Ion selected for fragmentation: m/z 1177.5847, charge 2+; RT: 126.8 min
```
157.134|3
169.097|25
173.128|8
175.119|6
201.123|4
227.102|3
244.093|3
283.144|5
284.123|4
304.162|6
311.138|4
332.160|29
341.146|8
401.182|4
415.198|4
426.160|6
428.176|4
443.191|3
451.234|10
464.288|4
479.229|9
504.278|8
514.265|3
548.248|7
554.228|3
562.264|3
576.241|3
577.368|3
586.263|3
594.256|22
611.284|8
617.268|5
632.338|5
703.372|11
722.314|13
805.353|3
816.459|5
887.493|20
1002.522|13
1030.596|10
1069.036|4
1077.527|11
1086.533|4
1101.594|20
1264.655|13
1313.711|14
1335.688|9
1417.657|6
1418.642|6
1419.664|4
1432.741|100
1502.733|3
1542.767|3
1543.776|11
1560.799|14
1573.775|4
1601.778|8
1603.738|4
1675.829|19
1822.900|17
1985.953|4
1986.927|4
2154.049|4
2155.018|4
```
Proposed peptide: TVPAYFDQPAYVDALAQSIER
Conf.: near certain, 99%
Calculated mass: 2353.1590 Da
Backbone bonds with an ion: 17 of 20
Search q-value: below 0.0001
From protein: Ferrochelatase (hemH, Q5LWM0)
Protein positions: 163-183
Protein's organism: Ruegeria pomeroyi
Measured neutral mass: 2353.155 Da
Order not shown by the fragments: T1-V2, P3-A4, S18-I19
Fragment matches:
  169.10 int. PA
  173.13 a2
  175.12 y1
  201.12 b2
  244.09 int. DQ
  283.14 int. YF-CO
  304.16 y2
  311.14 int. YF
  332.16 int. PAY
  341.15 int. DQP
  479.23 int. PAYF
  504.28 y4
  514.27 b5-H2O
  554.23 int. YFDQ
  594.26 int. PAYFD
  632.34 y5
  703.37 y6
  722.31 int. PAYFDQ
  816.46 y7
  887.49 y8
  1002.52 y9
  1077.53 y19^2
  1101.59 y10
  1264.66 y11
  1335.69 y12
  1432.74 y13
  1543.78 y14-NH3
  1560.80 y14
  1675.83 y15
  1822.90 y16
  1985.95 y17
  2154.05 y19

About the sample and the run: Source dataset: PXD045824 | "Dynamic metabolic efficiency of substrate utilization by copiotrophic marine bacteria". The study covers Alteromonas macleodii and Ruegeria pomeroyi DSS-3. Sample conditions: strain: DSS-3; material: cells; medium: glucose + acetate. Peptides were produced with trypsin as the protease. Instrument | Orbitrap Fusion.